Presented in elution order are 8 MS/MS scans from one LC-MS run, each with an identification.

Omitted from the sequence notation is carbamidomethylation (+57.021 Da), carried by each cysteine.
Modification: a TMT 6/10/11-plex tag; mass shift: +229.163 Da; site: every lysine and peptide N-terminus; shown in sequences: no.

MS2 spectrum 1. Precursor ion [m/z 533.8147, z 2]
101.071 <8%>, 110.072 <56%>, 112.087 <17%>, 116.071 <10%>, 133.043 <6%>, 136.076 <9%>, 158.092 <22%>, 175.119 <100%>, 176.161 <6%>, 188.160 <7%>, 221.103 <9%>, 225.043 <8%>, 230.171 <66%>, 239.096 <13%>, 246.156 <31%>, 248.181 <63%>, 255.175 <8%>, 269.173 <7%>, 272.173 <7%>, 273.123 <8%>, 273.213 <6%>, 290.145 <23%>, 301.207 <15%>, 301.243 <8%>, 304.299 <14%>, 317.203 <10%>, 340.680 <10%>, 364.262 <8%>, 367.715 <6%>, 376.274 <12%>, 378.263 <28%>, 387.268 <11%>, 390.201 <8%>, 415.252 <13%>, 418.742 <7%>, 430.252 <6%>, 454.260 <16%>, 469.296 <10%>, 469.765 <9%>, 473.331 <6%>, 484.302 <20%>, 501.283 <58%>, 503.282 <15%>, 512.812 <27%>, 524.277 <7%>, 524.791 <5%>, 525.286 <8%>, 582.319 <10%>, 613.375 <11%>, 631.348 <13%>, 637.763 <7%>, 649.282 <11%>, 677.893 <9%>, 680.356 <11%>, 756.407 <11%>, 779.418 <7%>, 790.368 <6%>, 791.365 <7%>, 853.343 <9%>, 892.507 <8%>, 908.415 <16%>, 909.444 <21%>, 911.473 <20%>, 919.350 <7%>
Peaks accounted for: 175.119 [y1] | 387.268 [y3] | 613.375 [y5] | 317.203 [b1] | 454.260 [b2] | 680.356 [b4] | 340.680 [b4(2+)] | 779.418 [b5] | 892.507 [b6] | 158.092 [y1-17] | 110.072 [imm. H] | 112.087 [imm. R-17] | 230.171 [intact tag]
Sequence: SHPEVLR (85%)
Theoretical neutral mass: 1065.6134 Da; Error: +1.4 ppm

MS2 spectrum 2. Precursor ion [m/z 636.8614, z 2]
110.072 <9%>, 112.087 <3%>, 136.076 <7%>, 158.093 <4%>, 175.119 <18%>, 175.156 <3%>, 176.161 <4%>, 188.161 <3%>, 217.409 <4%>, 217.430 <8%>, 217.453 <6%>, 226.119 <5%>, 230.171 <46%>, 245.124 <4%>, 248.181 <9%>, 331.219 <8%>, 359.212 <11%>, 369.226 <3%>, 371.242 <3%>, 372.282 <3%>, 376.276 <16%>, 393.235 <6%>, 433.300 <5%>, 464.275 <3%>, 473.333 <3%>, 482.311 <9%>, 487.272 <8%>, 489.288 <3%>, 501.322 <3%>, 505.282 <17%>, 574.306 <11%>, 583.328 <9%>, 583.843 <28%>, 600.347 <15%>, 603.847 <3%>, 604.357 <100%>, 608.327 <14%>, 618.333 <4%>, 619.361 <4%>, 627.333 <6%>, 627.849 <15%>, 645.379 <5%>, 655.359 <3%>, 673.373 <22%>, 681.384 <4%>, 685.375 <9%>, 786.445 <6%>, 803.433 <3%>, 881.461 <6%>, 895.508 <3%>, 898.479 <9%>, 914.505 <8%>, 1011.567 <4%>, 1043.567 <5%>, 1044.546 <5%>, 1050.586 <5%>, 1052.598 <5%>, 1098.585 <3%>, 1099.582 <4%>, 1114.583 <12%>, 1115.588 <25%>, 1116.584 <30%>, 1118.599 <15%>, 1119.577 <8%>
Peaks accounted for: 175.119 [y1] | 600.347 [y6] | 786.445 [y8] | 914.505 [y9] | 359.212 [b1] | 487.272 [b2] | 574.306 [b3] | 673.373 [b4] | 898.479 [b7] | 1011.567 [b8] | 1098.585 [b9] | 158.093 [y1-17] | 245.124 [y2-17] | 583.328 [y6-17] | 655.359 [b4-18] | 881.461 [b7-17] | 331.219 [a1] | 645.379 [a4] | 627.849 [precursor-18(2+)] | 226.119 [internal-PGA] | 112.087 [imm. R-17] | 230.171 [intact tag] | 1099.582 [b9 isotope]
Sequence: EQSVPGALSR (99%)
Theoretical neutral mass: 1271.7037 Da; Error: +3.6 ppm

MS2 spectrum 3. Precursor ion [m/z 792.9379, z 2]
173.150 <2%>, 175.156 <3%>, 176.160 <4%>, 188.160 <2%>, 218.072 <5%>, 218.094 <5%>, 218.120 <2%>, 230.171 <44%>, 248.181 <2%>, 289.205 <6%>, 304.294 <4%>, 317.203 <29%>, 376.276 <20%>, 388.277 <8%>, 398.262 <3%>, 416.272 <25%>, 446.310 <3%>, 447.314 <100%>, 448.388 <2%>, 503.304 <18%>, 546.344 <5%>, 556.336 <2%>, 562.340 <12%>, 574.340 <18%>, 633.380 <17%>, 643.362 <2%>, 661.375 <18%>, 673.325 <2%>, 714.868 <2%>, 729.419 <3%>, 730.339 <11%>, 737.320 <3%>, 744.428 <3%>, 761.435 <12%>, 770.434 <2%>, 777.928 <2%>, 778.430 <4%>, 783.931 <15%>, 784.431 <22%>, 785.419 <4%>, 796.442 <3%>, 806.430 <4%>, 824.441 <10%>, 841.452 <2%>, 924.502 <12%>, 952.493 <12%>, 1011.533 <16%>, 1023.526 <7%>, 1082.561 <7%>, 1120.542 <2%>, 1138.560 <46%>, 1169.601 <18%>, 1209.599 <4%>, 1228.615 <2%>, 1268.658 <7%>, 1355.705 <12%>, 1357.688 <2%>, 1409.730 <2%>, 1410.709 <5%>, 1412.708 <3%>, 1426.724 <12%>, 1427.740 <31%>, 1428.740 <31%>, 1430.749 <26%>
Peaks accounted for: 376.276 [y1] | 447.314 [y2] | 562.340 [y3] | 633.380 [y4] | 761.435 [y5] | 924.502 [y6] | 1011.533 [y7] | 1082.561 [y8] | 1169.601 [y9] | 1268.658 [y10] | 317.203 [b1] | 416.272 [b2] | 503.304 [b3] | 574.340 [b4] | 661.375 [b5] | 824.441 [b6] | 952.493 [b7] | 1023.526 [b8] | 1138.560 [b9] | 1209.599 [b10] | 398.262 [b2-18] | 556.336 [b4-18] | 643.362 [b5-18] | 806.430 [b6-18] | 1120.542 [b9-18] | 289.205 [a1] | 388.277 [a2] | 546.344 [a4] | 796.442 [a6] | 783.931 [precursor-18(2+)] | 784.431 [precursor-17(2+)] | 230.171 [intact tag]
Sequence: SVSASYQADAK (99%)
Theoretical neutral mass: 1583.8561 Da; Error: +3.3 ppm

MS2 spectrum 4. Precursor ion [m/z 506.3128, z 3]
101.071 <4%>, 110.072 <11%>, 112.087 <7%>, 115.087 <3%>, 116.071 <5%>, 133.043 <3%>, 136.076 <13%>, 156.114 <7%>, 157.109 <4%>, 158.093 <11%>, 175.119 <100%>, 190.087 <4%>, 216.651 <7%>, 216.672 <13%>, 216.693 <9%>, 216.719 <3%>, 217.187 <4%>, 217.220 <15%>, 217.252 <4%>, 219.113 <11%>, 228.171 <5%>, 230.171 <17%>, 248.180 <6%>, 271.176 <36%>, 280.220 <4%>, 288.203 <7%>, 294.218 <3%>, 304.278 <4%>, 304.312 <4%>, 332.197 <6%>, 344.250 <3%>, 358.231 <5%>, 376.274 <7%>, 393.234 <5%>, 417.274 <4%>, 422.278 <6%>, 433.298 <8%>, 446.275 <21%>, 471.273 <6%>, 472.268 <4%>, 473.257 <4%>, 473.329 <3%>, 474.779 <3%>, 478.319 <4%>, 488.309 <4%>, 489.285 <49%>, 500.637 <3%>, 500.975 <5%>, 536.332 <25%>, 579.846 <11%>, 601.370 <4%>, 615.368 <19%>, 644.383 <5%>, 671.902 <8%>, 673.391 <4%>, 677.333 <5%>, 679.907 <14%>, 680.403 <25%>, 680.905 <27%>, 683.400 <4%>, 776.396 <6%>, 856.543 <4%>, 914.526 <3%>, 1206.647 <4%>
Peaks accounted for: 175.119 [y1] | 288.203 [y2] | 446.275 [y4] | 294.218 [b1(2+)] | 422.278 [b3(2+)] | 536.332 [b5(2+)] | 579.846 [b6(2+)] | 615.368 [b7(2+)] | 671.902 [b8(2+)] | 157.109 [y1-18] | 158.093 [y1-17] | 271.176 [y2-17] | 500.637 [precursor-17(3+)] | 101.071 [imm. Q] | 112.087 [imm. R-17] | 230.171 [intact tag] | 500.975 [precursor-17(3+) isotope]
Sequence: KQQLDSALR (98%)
Theoretical neutral mass: 1515.9139 Da; Error: +1.8 ppm

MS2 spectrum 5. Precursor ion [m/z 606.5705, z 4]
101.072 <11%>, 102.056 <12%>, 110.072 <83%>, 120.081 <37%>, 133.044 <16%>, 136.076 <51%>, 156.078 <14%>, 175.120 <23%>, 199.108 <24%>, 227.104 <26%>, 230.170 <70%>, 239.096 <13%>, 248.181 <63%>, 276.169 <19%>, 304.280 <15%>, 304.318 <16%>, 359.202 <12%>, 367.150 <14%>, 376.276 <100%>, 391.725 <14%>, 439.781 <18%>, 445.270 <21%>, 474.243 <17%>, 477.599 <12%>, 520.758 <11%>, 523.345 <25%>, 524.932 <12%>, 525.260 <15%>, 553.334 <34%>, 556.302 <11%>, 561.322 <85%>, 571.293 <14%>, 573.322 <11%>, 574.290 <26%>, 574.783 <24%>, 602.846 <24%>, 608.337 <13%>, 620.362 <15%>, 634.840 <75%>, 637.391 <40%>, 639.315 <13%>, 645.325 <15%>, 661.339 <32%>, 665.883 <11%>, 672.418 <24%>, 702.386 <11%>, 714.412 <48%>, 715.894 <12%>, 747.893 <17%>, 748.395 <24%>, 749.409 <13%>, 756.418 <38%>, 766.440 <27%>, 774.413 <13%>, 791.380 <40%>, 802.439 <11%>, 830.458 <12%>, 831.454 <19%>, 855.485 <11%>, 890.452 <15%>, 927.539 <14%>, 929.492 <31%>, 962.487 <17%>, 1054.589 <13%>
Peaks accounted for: 376.276 [y1] | 523.345 [y2] | 637.391 [y3] | 766.440 [y4] | 929.492 [y5] | 439.781 [b4(2+)] | 561.322 [b6(2+)] | 634.840 [b7(2+)] | 747.893 [b9(2+)] | 620.362 [y3-17] | 749.409 [y4-17] | 520.758 [y6-18(2+)] | 101.072 [imm. Q] | 102.056 [imm. E] | 120.081 [imm. F] | 136.076 [imm. Y] | 230.170 [intact tag] | 748.395 [b9(2+) isotope]
Sequence: KAGYQDM[+15.9949]PEYENFK (99%)
Theoretical neutral mass: 2422.2447 Da; Error: +3.4 ppm

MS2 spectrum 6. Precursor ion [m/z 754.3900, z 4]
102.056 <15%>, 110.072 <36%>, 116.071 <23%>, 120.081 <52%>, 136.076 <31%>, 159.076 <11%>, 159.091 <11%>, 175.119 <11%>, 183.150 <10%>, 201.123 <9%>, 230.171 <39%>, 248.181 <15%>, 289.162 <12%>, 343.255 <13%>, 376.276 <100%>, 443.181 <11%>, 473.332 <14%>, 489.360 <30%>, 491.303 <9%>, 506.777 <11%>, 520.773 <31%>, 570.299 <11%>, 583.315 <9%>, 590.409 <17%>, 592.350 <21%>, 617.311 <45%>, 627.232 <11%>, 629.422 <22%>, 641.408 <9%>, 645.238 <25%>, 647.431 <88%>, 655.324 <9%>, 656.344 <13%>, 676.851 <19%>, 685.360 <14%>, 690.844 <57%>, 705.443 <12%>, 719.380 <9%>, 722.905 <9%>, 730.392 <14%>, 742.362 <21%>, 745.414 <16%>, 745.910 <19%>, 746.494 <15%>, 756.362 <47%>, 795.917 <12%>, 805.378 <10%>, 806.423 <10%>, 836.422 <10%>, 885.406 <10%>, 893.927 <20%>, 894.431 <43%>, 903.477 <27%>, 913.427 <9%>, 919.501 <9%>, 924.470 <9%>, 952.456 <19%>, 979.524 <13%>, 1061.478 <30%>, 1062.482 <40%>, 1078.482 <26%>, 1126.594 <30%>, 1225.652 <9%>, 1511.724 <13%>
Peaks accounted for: 376.276 [y1] | 489.360 [y2] | 590.409 [y3] | 647.431 [y4] | 746.494 [y5] | 617.311 [b9(2+)] | 690.844 [b10(2+)] | 1511.724 [b11] | 756.362 [b11(2+)] | 1078.482 [b17(2+)] | 629.422 [y4-18] | 159.076 [internal-GT] | 443.181 [internal-PSEE] | 645.238 [internal-PSEESD] | 102.056 [imm. E] | 110.072 [imm. H] | 120.081 [imm. F] | 136.076 [imm. Y] | 230.171 [intact tag]
Sequence: AYLFAHDADFMPSEESDLVGTLK (90%)
Theoretical neutral mass: 3013.5149 Da; Error: +5.3 ppm

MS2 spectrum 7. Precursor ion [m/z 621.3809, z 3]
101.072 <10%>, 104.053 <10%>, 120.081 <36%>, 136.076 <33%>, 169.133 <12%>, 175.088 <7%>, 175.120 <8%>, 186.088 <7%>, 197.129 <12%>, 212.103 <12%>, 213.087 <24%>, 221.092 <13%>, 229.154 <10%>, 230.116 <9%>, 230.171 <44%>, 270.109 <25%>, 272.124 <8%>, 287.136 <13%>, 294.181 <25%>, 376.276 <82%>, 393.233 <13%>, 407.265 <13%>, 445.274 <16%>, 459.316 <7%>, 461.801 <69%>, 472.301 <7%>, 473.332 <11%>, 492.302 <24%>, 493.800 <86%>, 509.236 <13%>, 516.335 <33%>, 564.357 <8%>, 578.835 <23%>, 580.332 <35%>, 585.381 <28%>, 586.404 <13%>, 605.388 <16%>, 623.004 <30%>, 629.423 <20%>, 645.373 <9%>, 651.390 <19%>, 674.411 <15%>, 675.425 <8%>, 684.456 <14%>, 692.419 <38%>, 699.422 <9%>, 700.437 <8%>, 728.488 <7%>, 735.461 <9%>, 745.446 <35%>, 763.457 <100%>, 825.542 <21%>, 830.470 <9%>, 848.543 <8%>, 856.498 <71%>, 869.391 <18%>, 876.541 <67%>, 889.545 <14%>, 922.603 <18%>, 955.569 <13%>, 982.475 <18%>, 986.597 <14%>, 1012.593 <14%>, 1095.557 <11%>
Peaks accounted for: 376.276 [y1] | 580.332 [y3] | 889.545 [y6] | 445.274 [y6(2+)] | 986.597 [y7] | 493.800 [y7(2+)] | 735.461 [y12(2+)] | 393.233 [b1] | 492.302 [b2] | 605.388 [b3] | 692.419 [b4] | 763.457 [b5] | 876.541 [b6] | 459.316 [y2-64] | 516.335 [y3-64] | 629.423 [y4-64] | 728.488 [y5-64] | 825.542 [y6-64] | 461.801 [y7-64(2+)] | 674.411 [b4-18] | 745.446 [b5-18] | 848.543 [a6] | 169.133 [internal-PV-28] | 197.129 [internal-PV] | 294.181 [internal-PPV] | 407.265 [internal-IPPV] | 104.053 [imm. M] | 136.076 [imm. Y] | 230.171 [intact tag]
Sequence: YVISAIPPVLGM[+15.9949]K (99%)
Theoretical neutral mass: 1861.1153 Da; Error: +3.0 ppm

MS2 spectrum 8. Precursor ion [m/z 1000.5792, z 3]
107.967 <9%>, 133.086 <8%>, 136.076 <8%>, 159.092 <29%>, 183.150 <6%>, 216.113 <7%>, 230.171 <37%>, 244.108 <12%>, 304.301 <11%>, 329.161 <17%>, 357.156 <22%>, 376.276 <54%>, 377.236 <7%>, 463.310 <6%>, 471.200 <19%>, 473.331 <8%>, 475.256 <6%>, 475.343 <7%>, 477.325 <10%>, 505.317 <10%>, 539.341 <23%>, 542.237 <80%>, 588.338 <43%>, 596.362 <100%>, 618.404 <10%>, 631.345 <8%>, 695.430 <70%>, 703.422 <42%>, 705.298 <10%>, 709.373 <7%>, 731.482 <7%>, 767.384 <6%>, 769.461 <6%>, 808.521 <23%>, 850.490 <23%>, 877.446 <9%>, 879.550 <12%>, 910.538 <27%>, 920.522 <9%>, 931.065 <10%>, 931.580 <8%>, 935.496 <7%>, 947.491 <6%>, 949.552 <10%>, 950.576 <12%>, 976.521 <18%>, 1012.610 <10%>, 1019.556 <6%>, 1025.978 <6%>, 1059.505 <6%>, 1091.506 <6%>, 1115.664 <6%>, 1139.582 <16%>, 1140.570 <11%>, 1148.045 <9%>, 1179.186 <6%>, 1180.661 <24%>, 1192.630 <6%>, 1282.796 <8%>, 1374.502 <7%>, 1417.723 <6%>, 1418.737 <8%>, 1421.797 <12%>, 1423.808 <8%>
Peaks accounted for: 376.276 [y1] | 475.343 [y2] | 1180.661 [y9] | 769.461 [y10(2+)] | 931.065 [y13(2+)] | 1012.610 [y14(2+)] | 377.236 [b1] | 877.446 [b5] | 976.521 [b6] | 1139.582 [b7] | 910.538 [b11(2+)] | 136.076 [imm. Y] | 230.171 [intact tag]
Sequence: FLEEEVYPLLKPYGSVMAVK (90%)
Theoretical neutral mass: 2998.7062 Da; Error: +3.2 ppm

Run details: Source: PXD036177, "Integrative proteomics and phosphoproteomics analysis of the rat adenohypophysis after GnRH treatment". The sample derives from Rattus norvegicus. Conditions of this sample: material: adenohypophysis; multiplexed conditions: negative control and GnRH (gonadorelin) treated. Peptides were produced with trypsin as the protease. Instrument: Q Exactive HF (fragmentation by HCD).